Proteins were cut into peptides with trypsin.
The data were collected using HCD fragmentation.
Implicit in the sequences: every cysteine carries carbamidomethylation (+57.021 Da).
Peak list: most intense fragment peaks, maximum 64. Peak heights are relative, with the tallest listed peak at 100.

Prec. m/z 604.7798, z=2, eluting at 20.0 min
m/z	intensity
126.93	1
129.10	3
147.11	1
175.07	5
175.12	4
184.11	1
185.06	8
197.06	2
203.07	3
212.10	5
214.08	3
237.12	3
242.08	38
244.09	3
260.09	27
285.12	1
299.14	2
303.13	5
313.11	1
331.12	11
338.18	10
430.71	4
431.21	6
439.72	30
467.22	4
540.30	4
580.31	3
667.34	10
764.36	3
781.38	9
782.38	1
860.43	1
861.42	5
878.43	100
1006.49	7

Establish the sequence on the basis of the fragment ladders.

For precursor m/z 604.7798 and charge 2+: neutral mass 1207.545 Da.

y series, read from the C-terminus, beginning at water plus a proton (19.018):
y1 175.12: +156.10 = R
y2 338.18: +163.06 = Y
y3 467.22: +129.04 = E
y4 580.31: +113.09 = L/I
y5 667.34: +87.03 = S
y6 781.38: +114.04 = N
y7 878.43: +97.05 = P
y? 1006.49: +128.06 = possibly Q, or A + G (order not shown)
Remainder from the last y ion to MH+: 202.06 = possibly A + M, or D + S (order not shown)

With a proton (1.007) as the starting point, the b ladder from the N-terminus reads:
b2 203.07: +202.06 = possibly A + M, or D + S (order not shown)
b3 260.09: +57.02 = G
b4 331.12: +71.03 = A

The steps fix [202.06]GAPNSLEYR, where a mass stands for residues that they leave open. L is written for L/I.

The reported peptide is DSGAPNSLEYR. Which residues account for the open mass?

DS weighs 202.059, for the gap of 202.06.
Peptide mass: 1207.547 Da (calculated).

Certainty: 99%
Peak identities: 175.07 (a2); 175.12 (y1); 184.11 (internal-PN-CO); 185.06 (b2-H2O); 203.07 (b2); 212.10 (internal-PN); 242.08 (b3-H2O); 260.09 (b3); 299.14 (internal-PNS); 303.13 (a4); 313.11 (b4-H2O); 331.12 (b4); 338.18 (y2); 430.71 (y7-H2O(2+)); 431.21 (y7-NH3(2+)); 439.72 (y7(2+)); 467.22 (y3); 580.31 (y4); 667.34 (y5); 764.36 (y6-NH3); 781.38 (y6); 860.43 (y7-H2O); 861.42 (y7-NH3); 878.43 (y7); 1006.49 (y9)